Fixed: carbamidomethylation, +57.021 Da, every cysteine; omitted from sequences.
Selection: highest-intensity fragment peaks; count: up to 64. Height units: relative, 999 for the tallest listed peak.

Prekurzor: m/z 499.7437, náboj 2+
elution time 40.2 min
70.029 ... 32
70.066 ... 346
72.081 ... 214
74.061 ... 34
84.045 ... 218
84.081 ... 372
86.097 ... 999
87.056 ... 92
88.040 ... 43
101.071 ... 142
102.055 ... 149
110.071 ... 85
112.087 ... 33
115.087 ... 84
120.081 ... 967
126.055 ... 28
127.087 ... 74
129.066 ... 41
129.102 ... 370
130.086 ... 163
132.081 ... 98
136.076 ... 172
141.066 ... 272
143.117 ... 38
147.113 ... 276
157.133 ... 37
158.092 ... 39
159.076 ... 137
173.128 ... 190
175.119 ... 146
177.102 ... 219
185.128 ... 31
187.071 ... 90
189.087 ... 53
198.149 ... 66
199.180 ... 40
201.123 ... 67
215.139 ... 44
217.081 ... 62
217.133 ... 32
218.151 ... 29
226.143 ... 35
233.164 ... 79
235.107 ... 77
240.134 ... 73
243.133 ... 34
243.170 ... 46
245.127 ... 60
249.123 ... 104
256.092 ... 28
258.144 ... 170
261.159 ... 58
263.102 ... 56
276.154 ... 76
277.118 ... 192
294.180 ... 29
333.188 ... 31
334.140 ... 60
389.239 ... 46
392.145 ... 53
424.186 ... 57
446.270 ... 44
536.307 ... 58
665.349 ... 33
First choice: ADFEFLEK
ID confidence: very high, 99%
Next best: none close
Modified residues: none | Chemical formula: C47H67N9O15 | Intensity explained: 53% | Bonds covered: 6 of 7
Fragment matches:
immonium E-H2O 84.045
immonium K-NH3 84.081
immonium L/I 86.097
immonium D 88.040
immonium E 102.055
immonium F 120.081
y1-H2O+ 129.102
y1-NH3+ 130.086
y1+ 147.113
a2+ 159.076
b2+ 187.071
y2-H2O+ 258.144
y2+ 276.154
b3+ 334.140
y3+ 389.239
int(DFE) 392.145
int(FEF) 424.186
y4+ 536.307
y5+ 665.349

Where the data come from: The protein sample was treated with trypsin for digestion. Fragmentation = HCD.